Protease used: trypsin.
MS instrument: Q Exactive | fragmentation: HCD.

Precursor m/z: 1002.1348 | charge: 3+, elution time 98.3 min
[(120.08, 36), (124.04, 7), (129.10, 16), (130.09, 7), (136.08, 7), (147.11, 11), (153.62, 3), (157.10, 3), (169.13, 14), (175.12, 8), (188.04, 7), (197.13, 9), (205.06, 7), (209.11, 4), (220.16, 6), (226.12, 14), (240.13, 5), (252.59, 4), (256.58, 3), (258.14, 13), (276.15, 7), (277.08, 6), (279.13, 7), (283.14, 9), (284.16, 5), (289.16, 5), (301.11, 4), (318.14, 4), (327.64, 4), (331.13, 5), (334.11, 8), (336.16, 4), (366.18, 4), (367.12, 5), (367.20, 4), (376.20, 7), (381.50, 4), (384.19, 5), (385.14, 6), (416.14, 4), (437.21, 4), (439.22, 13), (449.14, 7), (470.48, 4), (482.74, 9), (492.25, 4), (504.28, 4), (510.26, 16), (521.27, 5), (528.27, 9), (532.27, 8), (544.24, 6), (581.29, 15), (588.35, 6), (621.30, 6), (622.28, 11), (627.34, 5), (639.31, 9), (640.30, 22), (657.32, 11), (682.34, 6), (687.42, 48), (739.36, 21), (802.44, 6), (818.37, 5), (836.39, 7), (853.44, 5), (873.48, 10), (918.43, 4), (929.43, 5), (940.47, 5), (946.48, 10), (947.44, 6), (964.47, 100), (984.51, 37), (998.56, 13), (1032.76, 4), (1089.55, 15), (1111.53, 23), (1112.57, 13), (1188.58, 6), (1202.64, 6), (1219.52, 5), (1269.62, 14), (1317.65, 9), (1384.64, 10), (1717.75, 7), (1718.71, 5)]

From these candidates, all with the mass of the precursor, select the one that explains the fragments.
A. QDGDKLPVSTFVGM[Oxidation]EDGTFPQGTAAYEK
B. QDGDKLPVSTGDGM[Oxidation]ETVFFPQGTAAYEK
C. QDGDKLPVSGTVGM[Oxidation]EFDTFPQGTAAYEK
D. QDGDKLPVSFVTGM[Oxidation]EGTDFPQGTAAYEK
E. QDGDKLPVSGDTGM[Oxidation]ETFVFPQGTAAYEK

A fits best. The b and y ion matches total 22 for A, 18 for B, 17 for C, 19 for D and 17 for E.

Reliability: high, 99%
Peak assignments:
* 120.08 = F immonium
* 129.10 = y(1)-H2O
* 130.09 = y(1)-NH3
* 136.08 = Y immonium
* 147.11 = y(1)
* 157.10 = internal-VG
* 169.13 = internal-PV-CO
* 197.13 = internal-PV
* 205.06 = internal-GM[Oxidation]
* 226.12 = internal-PQ
* 258.14 = y(2)-H2O
* 276.15 = y(2)
* 277.08 = internal-M[Oxidation]E
* 283.14 = internal-PQG
* 284.16 = internal-PVS
* 301.11 = b(3)
* 334.11 = internal-GM[Oxidation]E
* 336.16 = internal-STF
* 416.14 = b(4)
* 439.22 = y(3)
* 449.14 = internal-GM[Oxidation]ED
* 482.74 = y(9)^2
* 492.25 = y(4)-H2O
* 510.26 = y(4)
* 521.27 = b(10)^2
* 532.27 = internal-PVSTF
* 544.24 = b(5)
* 581.29 = y(5)
* 639.31 = b(6)-H2O
* 640.30 = b(6)-NH3
* 657.32 = b(6)
* 682.34 = y(6)
* 739.36 = y(7)
* 853.44 = b(8)
* 940.47 = b(9)
* 947.44 = b(18)^2
* 964.47 = y(9)
* 1111.53 = y(10)
* 1188.58 = b(11)
* 1269.62 = y(12)
* 1384.64 = y(13)
* 1717.75 = y(16)